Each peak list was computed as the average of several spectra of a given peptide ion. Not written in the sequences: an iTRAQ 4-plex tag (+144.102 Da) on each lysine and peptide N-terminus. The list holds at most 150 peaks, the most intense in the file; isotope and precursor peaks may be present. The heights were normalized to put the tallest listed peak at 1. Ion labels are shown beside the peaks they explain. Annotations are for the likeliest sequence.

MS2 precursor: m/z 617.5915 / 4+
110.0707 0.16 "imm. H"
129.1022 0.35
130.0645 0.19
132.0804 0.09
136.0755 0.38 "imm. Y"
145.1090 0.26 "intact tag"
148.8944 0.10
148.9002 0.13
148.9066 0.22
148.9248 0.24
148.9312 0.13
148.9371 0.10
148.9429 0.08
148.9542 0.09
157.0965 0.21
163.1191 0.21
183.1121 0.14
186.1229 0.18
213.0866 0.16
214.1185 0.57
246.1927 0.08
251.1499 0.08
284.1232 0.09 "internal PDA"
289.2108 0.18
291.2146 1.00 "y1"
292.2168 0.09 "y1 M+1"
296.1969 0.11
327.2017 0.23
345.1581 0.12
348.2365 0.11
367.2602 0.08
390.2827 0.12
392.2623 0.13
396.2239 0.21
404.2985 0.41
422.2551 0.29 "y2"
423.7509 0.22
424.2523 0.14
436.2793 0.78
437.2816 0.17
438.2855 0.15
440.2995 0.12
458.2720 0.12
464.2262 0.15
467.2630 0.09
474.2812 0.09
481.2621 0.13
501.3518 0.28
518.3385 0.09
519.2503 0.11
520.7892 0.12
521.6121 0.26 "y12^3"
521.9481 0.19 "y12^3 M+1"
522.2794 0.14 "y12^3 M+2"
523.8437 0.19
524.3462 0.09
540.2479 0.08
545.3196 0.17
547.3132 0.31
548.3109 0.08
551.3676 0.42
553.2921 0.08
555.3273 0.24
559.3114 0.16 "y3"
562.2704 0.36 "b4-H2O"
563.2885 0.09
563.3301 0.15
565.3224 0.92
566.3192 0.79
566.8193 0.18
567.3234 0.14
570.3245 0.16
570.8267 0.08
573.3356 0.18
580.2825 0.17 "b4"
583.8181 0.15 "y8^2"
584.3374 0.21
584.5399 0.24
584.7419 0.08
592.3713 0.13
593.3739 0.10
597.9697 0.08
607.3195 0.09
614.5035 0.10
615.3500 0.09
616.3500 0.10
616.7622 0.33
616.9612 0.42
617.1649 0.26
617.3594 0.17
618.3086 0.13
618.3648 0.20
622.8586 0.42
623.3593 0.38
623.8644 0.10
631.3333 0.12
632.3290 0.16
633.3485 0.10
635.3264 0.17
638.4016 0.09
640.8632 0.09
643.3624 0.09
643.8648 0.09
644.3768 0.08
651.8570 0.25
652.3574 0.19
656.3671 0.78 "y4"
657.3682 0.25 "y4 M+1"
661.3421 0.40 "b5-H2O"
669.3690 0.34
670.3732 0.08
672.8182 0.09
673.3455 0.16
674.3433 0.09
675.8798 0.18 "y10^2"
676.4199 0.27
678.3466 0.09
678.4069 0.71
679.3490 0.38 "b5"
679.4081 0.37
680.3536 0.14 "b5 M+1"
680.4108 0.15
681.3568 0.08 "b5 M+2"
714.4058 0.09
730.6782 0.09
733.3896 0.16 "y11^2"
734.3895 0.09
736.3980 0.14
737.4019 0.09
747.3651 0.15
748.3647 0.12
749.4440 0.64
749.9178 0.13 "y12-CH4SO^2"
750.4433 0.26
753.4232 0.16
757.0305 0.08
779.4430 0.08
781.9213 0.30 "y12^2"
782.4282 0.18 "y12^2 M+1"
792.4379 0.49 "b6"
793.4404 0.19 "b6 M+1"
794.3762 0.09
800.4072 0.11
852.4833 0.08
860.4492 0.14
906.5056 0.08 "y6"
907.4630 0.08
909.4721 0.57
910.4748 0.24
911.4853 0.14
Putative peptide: NYGTVLIPDALLM[Oxidation]HLPHMK
Reliability: 99%
Matched intensity: 24%
Backbone bonds with an ion: 12 of 18
Residues the ladder does not order: N1-T4, A10-L11, L12-M13, H14-L15

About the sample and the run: The sample was taken from Plasmodium falciparum. Fragmentation by HCD.